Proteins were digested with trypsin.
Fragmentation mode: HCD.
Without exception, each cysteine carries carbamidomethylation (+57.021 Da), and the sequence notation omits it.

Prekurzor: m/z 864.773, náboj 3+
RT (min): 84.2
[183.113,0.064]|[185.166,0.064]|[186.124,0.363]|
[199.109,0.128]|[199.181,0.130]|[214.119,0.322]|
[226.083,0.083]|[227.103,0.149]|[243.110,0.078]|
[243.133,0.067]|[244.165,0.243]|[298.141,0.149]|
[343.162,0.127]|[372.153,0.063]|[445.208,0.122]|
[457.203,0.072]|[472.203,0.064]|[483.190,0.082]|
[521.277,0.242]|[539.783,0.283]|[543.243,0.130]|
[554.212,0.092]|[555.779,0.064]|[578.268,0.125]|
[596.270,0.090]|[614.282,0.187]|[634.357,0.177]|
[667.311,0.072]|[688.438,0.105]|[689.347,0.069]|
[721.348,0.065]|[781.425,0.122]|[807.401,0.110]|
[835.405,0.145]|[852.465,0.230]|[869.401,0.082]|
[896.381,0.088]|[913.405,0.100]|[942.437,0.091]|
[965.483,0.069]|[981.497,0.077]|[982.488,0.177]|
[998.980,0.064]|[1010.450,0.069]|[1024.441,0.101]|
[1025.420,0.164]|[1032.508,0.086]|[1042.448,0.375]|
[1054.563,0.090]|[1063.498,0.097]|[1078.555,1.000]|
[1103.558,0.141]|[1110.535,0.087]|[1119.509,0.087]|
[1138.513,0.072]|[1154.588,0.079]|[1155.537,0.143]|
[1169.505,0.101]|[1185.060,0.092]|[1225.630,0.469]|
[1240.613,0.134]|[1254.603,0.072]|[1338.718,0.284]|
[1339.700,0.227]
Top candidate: NVEEAAGNGAELVLFPEAFIGGYPK
Assignment confidence: 0.99
Other contenders: none found
Modifications: none | Formula: C119H178N28O37 | Neutral mass: 2591.297 Da | Residues whose order the peaks leave open: N1-V2, G7-A10, G21-Y23, P24-K25
Ion assignments:
[183.113,0.064] ?|[185.166,0.064] ?|[186.124,0.363] a2|
[199.109,0.128] int(PE-CO)|[199.181,0.130] ?|[214.119,0.322] b2|
[226.083,0.083] ?|[227.103,0.149] int(PE)|[243.110,0.078] int(AGN)|
[243.133,0.067] int(EL)|[244.165,0.243] y2|[298.141,0.149] int(PEA)|
[343.162,0.127] b3|[372.153,0.063] int(NGAE)|[445.208,0.122] int(FPEA)|
[457.203,0.072] ?|[472.203,0.064] b4|[483.190,0.082] ?|
[521.277,0.242] y5|[539.783,0.283] y10++|[543.243,0.130] b5|
[554.212,0.092] ?|[555.779,0.064] ?|[578.268,0.125] ?|
[596.270,0.090] b6-H2O|[614.282,0.187] b6|[634.357,0.177] y6|
[667.311,0.072] ?|[688.438,0.105] ?|[689.347,0.069] ?|
[721.348,0.065] ?|[781.425,0.122] y7|[807.401,0.110] ?|
[835.405,0.145] ?|[852.465,0.230] y8|[869.401,0.082] ?|
[896.381,0.088] b10-NH3|[913.405,0.100] b10|[942.437,0.091] ?|
[965.483,0.069] ?|[981.497,0.077] y9|[982.488,0.177] ?|
[998.980,0.064] ?|[1010.450,0.069] ?|[1024.441,0.101] b11-H2O|
[1025.420,0.164] b11-NH3|[1032.508,0.086] ?|[1042.448,0.375] b11|
[1054.563,0.090] ?|[1063.498,0.097] ?|[1078.555,1.000] y10|
[1103.558,0.141] ?|[1110.535,0.087] ?|[1119.509,0.087] ?|
[1138.513,0.072] b12-NH3|[1154.588,0.079] ?|[1155.537,0.143] b12|
[1169.505,0.101] ?|[1185.060,0.092] ?|[1225.630,0.469] y11|
[1240.613,0.134] ?|[1254.603,0.072] b13|[1338.718,0.284] y12|
[1339.700,0.227] ?